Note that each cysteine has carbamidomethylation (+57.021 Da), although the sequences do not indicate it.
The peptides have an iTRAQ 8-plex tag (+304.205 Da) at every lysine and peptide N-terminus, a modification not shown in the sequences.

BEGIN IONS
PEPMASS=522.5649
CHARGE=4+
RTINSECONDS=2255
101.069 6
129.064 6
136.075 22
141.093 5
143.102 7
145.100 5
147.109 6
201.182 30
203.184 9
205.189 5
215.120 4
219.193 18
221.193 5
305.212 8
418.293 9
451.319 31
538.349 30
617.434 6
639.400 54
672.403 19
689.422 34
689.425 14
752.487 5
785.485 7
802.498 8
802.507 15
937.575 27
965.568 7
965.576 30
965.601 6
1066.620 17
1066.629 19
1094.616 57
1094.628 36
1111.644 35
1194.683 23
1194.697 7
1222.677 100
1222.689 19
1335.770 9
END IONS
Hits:
1. IRDLYEQIITSK, 0.99
Molecular formula: C80[13C]14H159N23[15N]2O27 | Monoisotopic mass: 2086.2248 Da | Precursor error: +2.7 ppm | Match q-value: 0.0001 | Source protein: Phosphoribulokinase (Ahy_Scaffold1g107368, A0A444WVJ5) | Location: 390-401 | Species: Arachis hypogaea | Neutral mass: 2086.230 Da | Residues the ladder does not order: R2-D3
What each peak is: 136.075 [immonium Y], 305.212 [whole tag], 418.293 [b1], 451.319 [y1], 538.349 [y2], 639.400 [y3], 672.403 [b3-NH3], 689.425 [b3], 752.487 [y4], 785.485 [b4-NH3], 802.507 [b4], 937.575 [a5], 965.576 [b5], 1066.620 [a6], 1094.616 [b6], 1194.683 [a7], 1222.677 [b7], 1335.770 [b8]

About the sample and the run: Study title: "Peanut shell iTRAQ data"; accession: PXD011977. Derived from Arachis hypogaea. Sample conditions: run type: fraction series; material: shell; extract: high-pH reversed-phase peptide fraction; itraq channels: mixed treatment conditions. For digestion, trypsin was used. Measurements were performed with TripleTOF 5600 as the instrument.